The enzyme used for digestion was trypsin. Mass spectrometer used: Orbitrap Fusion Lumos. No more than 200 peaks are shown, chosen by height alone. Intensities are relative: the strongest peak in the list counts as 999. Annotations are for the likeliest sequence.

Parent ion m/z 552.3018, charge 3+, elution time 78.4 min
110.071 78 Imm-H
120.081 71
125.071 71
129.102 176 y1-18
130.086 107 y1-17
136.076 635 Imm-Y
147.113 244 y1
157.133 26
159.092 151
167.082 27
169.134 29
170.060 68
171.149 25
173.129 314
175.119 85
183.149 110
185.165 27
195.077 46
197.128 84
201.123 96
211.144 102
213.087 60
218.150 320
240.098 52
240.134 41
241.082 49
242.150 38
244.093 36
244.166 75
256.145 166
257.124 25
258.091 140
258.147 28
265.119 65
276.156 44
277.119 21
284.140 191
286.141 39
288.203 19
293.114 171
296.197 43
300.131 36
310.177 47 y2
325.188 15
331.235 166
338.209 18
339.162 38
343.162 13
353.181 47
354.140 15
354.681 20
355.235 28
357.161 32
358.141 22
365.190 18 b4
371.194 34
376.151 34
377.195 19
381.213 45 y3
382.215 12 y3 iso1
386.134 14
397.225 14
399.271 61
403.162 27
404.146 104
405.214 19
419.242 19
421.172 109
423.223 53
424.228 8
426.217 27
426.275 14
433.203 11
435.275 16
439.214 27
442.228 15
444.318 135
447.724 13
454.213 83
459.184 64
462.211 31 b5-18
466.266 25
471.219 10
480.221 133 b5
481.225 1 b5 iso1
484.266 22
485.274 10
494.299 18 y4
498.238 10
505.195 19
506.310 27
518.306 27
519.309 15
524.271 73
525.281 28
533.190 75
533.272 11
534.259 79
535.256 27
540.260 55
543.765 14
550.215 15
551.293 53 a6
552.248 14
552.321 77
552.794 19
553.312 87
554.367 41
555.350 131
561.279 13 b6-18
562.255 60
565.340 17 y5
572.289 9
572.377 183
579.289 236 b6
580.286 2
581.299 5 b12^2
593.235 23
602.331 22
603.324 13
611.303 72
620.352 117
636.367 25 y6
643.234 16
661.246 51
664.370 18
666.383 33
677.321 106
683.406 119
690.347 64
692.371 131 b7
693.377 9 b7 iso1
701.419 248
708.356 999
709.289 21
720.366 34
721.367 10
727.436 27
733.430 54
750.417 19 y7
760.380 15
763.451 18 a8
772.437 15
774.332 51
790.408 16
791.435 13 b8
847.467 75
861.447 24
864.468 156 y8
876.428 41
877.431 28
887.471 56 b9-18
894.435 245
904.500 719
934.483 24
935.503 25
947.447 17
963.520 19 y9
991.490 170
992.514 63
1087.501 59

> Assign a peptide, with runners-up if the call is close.
HGGLDVLVNNAAIAYK
Chance of being right: 99%
Probable second peptide in the scan: LPWPSTFEK [z=2] - b2 211.144, y2 276.156, b3 397.225, y3 423.223, y4 524.271, y5 611.303, y6 708.356, y7 894.435, y8 991.490